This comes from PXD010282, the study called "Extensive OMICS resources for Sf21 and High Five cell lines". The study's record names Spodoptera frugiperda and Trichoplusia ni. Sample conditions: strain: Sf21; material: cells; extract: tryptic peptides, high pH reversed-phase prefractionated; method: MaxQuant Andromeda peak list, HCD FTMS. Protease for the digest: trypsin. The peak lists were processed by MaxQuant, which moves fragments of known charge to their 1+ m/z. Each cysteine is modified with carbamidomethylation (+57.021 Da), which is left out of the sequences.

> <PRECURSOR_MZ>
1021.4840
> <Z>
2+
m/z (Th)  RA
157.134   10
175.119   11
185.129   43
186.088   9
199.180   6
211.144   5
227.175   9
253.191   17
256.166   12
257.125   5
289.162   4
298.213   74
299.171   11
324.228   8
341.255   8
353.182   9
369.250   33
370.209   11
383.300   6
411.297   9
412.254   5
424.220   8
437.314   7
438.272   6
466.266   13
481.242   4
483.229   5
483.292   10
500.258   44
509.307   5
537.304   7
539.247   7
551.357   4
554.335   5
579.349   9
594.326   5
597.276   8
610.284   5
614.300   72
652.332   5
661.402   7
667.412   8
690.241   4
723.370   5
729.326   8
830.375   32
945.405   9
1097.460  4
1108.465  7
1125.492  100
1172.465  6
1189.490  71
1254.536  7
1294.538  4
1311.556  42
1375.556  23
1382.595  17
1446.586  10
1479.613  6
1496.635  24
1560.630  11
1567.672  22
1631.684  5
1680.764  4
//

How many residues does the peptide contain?
The peptide has 19 residues.

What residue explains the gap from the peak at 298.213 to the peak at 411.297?
The two peaks differ by 113.084; this matches leucine or isoleucine (L/I), residue mass 113.084.

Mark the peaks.
y1 at 175.12, y2 at 289.16, y4 at 500.26, y5 at 614.30, y6 at 729.33, y7 at 830.38, y8 at 945.41, y10 at 1189.49, y12 at 1375.56, y13 at 1446.59, y14 at 1560.63, y15 at 1631.68, b2 at 185.13, b3 at 298.21, b4 at 411.30, b7 at 667.41, y4-NH3 at 483.23, y5-NH3 at 597.28, y10-CH4SO at 1125.49, y10-NH3 at 1172.47, y11-CH4SO at 1254.54, y12-CH4SO at 1311.56, y13-CH4SO at 1382.60, y14-CH4SO at 1496.64, y15-CH4SO at 1567.67, y16-CH4SO at 1680.76, b6-NH3 at 579.35, a2 at 157.13, a4 at 383.30, int(AN) at 186.09, int(IL-CO) at 199.18, int(IL) at 227.18, int(ANA) at 257.13, int(LAN) at 299.17, int(AILA) at 369.25, int(LANA) at 370.21, int(ILAN) at 412.25, int(PM(+15.99)DTDN) at 690.24

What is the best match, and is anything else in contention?
LAILANAGEPM(+15.99)DTDNPNNR
Probability: 99%

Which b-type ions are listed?
b2, b3, b4 and b7.

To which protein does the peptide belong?
Proteasome-associated protein ECM29 homolog isoform X1 (LOC118282409, A0A9R0DLS0, Spodoptera frugiperda), residues 1788 to 1806 (other genes whose proteins hold it: 1).

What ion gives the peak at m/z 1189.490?
m/z 1189.490 is identified as y10, representing the last 10 residues (PMDTDNPNNR), charge 1+.